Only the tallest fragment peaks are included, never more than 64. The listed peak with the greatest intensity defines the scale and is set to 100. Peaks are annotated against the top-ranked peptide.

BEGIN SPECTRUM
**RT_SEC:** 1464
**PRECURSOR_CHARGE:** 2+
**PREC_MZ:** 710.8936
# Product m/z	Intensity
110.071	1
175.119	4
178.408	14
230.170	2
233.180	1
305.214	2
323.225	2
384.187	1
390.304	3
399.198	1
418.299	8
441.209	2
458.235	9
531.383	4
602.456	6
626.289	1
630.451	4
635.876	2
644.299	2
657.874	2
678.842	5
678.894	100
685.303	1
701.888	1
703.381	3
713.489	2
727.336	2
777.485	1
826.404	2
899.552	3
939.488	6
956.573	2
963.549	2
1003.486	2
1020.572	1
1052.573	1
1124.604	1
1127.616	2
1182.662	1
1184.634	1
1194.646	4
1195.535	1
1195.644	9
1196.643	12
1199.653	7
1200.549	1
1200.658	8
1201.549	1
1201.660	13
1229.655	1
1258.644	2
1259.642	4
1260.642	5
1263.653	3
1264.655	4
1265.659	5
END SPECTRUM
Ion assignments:
- y1, 175.119
- y4, 458.235
- y6, 644.299
- y9, 1003.486
- b1, 418.299
- b2, 531.383
- b3, 630.451
- b4, 777.485
- b6, 963.549
- b7, 1020.572
- y3-NH3, 384.187
- y4-NH3, 441.209
- y6-H2O, 626.289
- y7-CH4SO, 727.336
- y8-CH4SO, 826.404
- y9-CH4SO, 939.488
- b4-CH4SO, 713.489
- b6-CH4SO, 899.552
- b7-CH4SO, 956.573
- b9-CH4SO, 1182.662
- a1, 390.304
- a3, 602.456
- precursor-CH4SO++, 678.894
- precursor-H2O++, 701.888
- whole tag, 305.214
Putative peptide: [TMTpro]-ILVM[Oxidation]GEGPER
Match probability: 0.99
Modifications: a TMTpro tag on the N-terminus and oxidation on M4
Molecular formula: C55[13C]7H106N14[15N]2O19S
Error: +0.7 ppm
Bond coverage: 7 of 9
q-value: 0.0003
Observed mass: 1419.773 Da
Termini: one end was not made by the enzyme

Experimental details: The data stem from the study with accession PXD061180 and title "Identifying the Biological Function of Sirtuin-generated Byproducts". The sample analysed here came from Homo sapiens. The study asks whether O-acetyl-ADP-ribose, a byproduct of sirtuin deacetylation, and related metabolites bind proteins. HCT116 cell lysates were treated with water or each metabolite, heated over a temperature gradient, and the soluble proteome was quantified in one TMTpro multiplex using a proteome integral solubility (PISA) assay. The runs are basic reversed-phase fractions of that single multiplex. Recorded for this sample: strain: HCT116; material: cell lysate; extract: soluble fraction after 48-58 °C heat gradient; multiplexed treatments: water control, O-acetyl-ADP-ribose, ADP-ribose, nicotinamide, NAD, AMP (1 mM each). The proteins were cleaved with trypsin. Run on Orbitrap Fusion Lumos, fragmented with HCD.